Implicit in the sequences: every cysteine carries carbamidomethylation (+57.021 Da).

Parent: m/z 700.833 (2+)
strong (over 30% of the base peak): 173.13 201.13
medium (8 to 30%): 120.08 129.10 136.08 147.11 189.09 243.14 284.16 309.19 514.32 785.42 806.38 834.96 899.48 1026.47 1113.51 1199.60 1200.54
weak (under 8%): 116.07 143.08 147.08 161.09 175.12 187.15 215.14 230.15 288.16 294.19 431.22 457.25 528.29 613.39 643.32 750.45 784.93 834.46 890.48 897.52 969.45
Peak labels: 147.11 y1 | 294.19 y2 | 457.25 y3 | 528.29 y4 | 643.32 y5 | 806.38 y6 | 969.45 y7 | 1026.47 y8 | 1113.51 y9 | 1200.54 y10 | 201.13 b2 | 288.16 b3 | 129.10 y1-H2O | 173.13 a2 | 120.08 imm. F | 136.08 imm. Y
Suggested sequence: SLSSGYYDAYFK
Confidence: firm
PTMs: none
Elemental formula: C66H89N13O21
Theoretical neutral mass: 1399.6296 Da
Share of listed intensity explained: 60%
Precursor neutral mass: 1399.651 Da
Termini: one end was not made by the enzyme
Order not shown by the fragments: S1-L2

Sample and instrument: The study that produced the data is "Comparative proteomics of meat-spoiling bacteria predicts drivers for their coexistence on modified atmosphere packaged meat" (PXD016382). Recorded for this sample: material: bacterial cells; medium: meat simulation medium; time: exponential growth phase. Enzyme: trypsin. Instrument = Q Exactive HF-X; fragmentation = HCD.